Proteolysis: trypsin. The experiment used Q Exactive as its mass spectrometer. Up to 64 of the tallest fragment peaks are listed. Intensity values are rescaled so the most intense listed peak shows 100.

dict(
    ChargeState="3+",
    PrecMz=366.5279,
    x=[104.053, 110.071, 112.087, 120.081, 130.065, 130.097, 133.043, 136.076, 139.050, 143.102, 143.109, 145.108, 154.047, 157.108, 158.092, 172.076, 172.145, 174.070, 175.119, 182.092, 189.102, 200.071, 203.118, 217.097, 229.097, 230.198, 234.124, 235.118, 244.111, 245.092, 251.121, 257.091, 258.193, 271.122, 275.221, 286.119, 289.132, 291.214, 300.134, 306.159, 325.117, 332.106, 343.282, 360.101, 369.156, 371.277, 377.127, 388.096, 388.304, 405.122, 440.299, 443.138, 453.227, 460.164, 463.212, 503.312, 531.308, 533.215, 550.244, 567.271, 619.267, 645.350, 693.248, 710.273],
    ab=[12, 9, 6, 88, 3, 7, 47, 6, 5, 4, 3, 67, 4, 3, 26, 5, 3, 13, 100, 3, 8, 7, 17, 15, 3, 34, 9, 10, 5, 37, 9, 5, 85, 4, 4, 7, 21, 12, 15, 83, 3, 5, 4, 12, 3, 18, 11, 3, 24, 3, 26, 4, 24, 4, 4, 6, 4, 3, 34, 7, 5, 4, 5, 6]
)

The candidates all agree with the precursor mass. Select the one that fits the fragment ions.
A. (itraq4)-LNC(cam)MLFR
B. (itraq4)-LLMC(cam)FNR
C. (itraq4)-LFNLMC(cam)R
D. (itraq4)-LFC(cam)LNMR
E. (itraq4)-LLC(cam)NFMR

(itraq4)-LLC(cam)NFMR, candidate E.

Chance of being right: 0.99
Fragment annotation: 175.119 y1 | 306.159 y2 | 453.227 y3 | 567.271 y4 | 258.193 b1 | 371.277 b2 | 531.308 b3 | 645.350 b4 | 157.108 y1-H2O | 158.092 y1-NH3 | 289.132 y2-NH3 | 550.244 y4-NH3 | 710.273 y5-NH3 | 230.198 a1 | 343.282 a2 | 503.312 a3 | 104.053 immonium M | 112.087 immonium R-NH3 | 120.081 immonium F | 133.043 immonium C(cam) | 145.108 intact tag